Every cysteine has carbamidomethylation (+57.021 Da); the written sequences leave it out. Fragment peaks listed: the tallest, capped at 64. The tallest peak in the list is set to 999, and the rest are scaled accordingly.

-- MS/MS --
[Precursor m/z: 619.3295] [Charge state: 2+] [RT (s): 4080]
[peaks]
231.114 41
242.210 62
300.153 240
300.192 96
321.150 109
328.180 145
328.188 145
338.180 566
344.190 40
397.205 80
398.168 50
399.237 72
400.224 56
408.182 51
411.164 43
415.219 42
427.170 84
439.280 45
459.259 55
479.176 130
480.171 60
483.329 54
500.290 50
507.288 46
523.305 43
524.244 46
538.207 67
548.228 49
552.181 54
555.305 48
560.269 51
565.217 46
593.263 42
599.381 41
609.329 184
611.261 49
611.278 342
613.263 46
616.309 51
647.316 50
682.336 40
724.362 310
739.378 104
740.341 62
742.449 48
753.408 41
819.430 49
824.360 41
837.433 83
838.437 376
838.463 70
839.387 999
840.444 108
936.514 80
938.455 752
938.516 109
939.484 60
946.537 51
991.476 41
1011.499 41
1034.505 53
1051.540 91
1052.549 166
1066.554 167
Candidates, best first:
1. SVIVDLSADYR, 99%
PTMs: none
Chemical formula: C54H88N14O19
Precursor error: +7.6 ppm
Intensity explained: 48%
Backbone bonds with an ion: 7 of 10
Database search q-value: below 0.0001
Precursor neutral mass: 1236.644 Da
Residues whose order the peaks leave open: S1-V2, A8-D9, Y10-R11
Peak assignments: 300.192 -> b3 | 321.150 -> y2-17 | 328.188 -> IVD internal | 338.180 -> y2 | 415.219 -> VDLS internal | 524.244 -> y4 | 593.263 -> y5-18 | 611.278 -> y5 | 724.362 -> y6 | 839.387 -> y7 | 938.455 -> y8 | 1034.505 -> y9-17 | 1051.540 -> y9

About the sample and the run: The sample originates from Schizosaccharomyces pombe 927. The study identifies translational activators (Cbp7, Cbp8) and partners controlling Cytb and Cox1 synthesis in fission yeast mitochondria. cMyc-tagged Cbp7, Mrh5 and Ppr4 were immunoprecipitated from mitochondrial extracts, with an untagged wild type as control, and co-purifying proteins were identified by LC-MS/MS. Sample conditions: material: mitochondria; extract: anti-cMyc immunoprecipitate. Proteins were cut into peptides with trypsin. Analysis was carried out on timsTOF Pro.